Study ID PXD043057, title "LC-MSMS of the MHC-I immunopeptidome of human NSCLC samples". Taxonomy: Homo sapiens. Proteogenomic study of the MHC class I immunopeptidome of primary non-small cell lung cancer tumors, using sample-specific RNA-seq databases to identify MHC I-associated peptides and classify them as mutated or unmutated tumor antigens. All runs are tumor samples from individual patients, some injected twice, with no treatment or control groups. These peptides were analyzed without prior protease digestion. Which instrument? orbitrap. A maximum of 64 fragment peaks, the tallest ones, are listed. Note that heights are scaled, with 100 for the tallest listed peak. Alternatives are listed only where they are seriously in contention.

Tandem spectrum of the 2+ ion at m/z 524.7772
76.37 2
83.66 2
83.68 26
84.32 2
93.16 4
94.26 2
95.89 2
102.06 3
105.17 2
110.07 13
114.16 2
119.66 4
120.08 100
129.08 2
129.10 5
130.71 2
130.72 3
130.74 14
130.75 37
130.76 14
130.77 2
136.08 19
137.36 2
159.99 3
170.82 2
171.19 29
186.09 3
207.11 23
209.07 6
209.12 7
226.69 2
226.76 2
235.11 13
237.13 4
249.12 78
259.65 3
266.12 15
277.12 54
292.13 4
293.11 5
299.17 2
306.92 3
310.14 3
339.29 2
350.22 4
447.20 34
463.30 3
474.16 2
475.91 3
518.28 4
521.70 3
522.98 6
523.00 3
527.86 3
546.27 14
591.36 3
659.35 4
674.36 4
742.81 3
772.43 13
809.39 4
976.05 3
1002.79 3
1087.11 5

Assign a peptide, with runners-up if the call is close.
{"FEIIVHQY": "99%"}

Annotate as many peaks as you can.
310.14 [y2], 447.20 [y3], 546.27 [y4], 659.35 [y5], 772.43 [y6], 277.12 [b2], 292.13 [y2-H2O], 293.11 [y2-NH3], 249.12 [a2], 237.13 [internal VH], 266.12 [internal HQ], 350.22 [internal IVH], 463.30 [internal IIVH], 102.06 [immonium E], 110.07 [immonium H], 120.08 [immonium F], 136.08 [immonium Y]

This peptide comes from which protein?
Interferon-induced GTP-binding protein Mx2 (MX2, P20592), residues 501 to 508.